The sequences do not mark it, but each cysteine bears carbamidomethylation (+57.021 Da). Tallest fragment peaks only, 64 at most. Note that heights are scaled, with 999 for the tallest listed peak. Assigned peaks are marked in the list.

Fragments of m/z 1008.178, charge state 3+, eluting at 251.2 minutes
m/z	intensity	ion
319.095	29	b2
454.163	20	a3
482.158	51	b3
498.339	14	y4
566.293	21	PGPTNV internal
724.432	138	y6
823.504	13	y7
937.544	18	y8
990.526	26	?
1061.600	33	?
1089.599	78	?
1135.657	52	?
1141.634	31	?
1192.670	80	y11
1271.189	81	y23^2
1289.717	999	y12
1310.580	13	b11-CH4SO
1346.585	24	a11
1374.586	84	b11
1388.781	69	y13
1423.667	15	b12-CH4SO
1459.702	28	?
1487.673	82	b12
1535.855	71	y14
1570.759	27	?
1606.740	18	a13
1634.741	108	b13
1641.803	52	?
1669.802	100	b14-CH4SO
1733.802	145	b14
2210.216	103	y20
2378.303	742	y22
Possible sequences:
1) [+42.0106]-M[+15.9949]EYYPAPGRNHLFVPGPTNVPEPILR - 99%
PTMs: acetylation on the N-terminus and oxidation on M1 | Theoretical neutral mass: 3021.5171 Da | Share of listed intensity explained: 90% | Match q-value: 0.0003 | Precursor neutral mass: 3021.512 Da | Residues the ladder does not order: M1-E2, P5-A6, P7-H11, G16-T18, P21-E22, P23-R26

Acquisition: Organism: Physcomitrium patens. The protein sample was treated with trypsin for digestion. The spectra were recorded on LTQ Orbitrap Velos.